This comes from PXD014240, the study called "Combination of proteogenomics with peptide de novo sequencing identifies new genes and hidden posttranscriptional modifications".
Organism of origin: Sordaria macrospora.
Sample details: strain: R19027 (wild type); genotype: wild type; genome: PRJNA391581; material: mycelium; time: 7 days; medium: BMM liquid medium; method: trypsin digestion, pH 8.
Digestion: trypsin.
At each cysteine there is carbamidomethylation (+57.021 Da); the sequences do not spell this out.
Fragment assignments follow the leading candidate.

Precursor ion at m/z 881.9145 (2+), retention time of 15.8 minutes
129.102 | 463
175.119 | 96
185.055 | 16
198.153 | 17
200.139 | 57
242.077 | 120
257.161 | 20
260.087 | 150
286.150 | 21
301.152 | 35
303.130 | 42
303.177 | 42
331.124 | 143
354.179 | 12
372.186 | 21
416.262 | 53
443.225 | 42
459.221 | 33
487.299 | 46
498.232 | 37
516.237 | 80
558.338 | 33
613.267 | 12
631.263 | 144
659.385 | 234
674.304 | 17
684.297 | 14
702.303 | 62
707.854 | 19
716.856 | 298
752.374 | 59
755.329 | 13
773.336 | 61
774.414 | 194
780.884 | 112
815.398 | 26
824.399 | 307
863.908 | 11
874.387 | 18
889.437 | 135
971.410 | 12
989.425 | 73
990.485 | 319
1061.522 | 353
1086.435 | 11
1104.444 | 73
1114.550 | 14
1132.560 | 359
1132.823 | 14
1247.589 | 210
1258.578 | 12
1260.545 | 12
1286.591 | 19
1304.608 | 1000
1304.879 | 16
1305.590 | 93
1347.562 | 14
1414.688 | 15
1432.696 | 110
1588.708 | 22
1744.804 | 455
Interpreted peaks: {"y1": 175.119, "y2": 303.177, "y3": 416.262, "y4": 487.299, "y5": 558.338, "y6": 659.385, "y7": 774.414, "y8": 889.437, "y9": 990.485, "y10": 1061.522, "y11": 1132.560, "y12": 1247.589, "y13": 1304.608, "y14": 1432.696, "y14^2+": 716.856, "y15^2+": 752.374, "y16^2+": 780.884, "y17^2+": 824.399, "b3": 260.087, "b4": 331.124, "b5": 459.221, "b6": 516.237, "b7": 631.263, "b8": 702.303, "b9": 773.336, "b10": 874.387, "b11": 989.425, "b12": 1104.444, "b15": 1347.562, "b17": 1588.708, "y2-NH3": 286.150, "y11-H2O": 1114.550, "y13-H2O": 1286.591, "y14-H2O": 1414.688, "y14-H2O^2+": 707.854, "y17-H2O^2+": 815.398, "b2-H2O": 185.055, "b3-H2O": 242.077, "b6-H2O": 498.232, "b8-H2O": 684.297, "b9-H2O": 755.329, "b11-H2O": 971.410, "b12-H2O": 1086.435, "a4": 303.130, "internal AK": 200.139, "internal GAK": 257.161, "internal KGD": 301.152, "internal AKGD": 372.186}
Peptide call: DSGAKGDAATDDTAALQR (very high, 99%)
Theoretical neutral mass: 1761.8129 Da
Precursor mass error: +0.9 ppm
Intensity explained: 82%
From protein: Rhamnogalacturonase A/B/Epimerase-like pectate lyase domain-containing protein (SMACR_03480, A0A8S8ZWV1)
Residues: 395-412
Protein's organism: Sordaria macrospora
Neutral mass: 1761.814 Da
Residues whose order the peaks leave open: none